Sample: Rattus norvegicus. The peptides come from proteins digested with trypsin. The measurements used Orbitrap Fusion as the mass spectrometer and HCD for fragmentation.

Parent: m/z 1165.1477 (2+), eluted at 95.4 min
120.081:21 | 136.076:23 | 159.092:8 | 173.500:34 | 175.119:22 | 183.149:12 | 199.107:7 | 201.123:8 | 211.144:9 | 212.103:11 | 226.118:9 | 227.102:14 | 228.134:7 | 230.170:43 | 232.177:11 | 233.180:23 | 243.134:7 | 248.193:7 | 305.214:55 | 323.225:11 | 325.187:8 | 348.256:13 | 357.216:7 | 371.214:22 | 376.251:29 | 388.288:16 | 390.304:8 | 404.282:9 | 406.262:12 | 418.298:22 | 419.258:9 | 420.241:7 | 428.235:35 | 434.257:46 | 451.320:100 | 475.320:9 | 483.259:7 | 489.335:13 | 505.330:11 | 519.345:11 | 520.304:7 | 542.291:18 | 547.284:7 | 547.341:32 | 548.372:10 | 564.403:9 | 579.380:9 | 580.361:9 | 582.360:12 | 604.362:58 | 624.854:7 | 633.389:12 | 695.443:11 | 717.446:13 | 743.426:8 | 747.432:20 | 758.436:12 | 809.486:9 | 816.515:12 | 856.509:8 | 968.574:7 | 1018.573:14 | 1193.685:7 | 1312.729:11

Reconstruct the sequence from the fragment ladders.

The precursor appears at m/z 1165.1477 with charge 2+; its neutral mass is 2328.281 Da.

The y ions, taken from the C-terminus, build up from water plus a proton (19.018):
y1 451.320: +432.302 = K(+304.21)
y2 582.360: +131.040 = M
y3 695.443: +113.083 = L/I
y4 809.486: +114.043 = N
Between the last y ion and the whole peptide (MH+): 1519.80 = an unread stretch

Reading from the N-terminal end, the b series starts at a proton (1.007):
b1 376.251: +375.244 = A with the terminal +304.21
b2 489.335: +113.084 = L/I
b3 604.362: +115.027 = D
b4 717.446: +113.084 = L/I
b5 816.515: +99.069 = V
b7 1018.573: +202.058 = a gap that fits A + M, or D + S (order open)

Between the cleavages of b 1018.573 and y 809.486, by the precursor mass: 502.24 = an unread stretch

Result: [+304.2071]-ALDLV{202.058}{502.24}NLMK[+304.2071], incomplete where a mass is shown. Leu and Ile weigh the same, so both are written L.

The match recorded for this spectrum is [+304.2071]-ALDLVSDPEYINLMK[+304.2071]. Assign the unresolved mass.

202.058: SD, 202.059 by calculation
502.24: PEYI, 502.243 by calculation
Total: 2328.290 Da calculated, 2328.281 Da from the precursor.

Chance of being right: 0.99
Labelled peaks:
- 136.08: imm Y
- 305.21: tag ion
- 348.26: a1
- 376.25: b1
- 451.32: y1
- 489.34: b2
- 582.36: y2
- 604.36: b3
- 695.44: y3
- 717.45: b4
- 809.49: y4
- 816.52: b5
- 1018.57: b7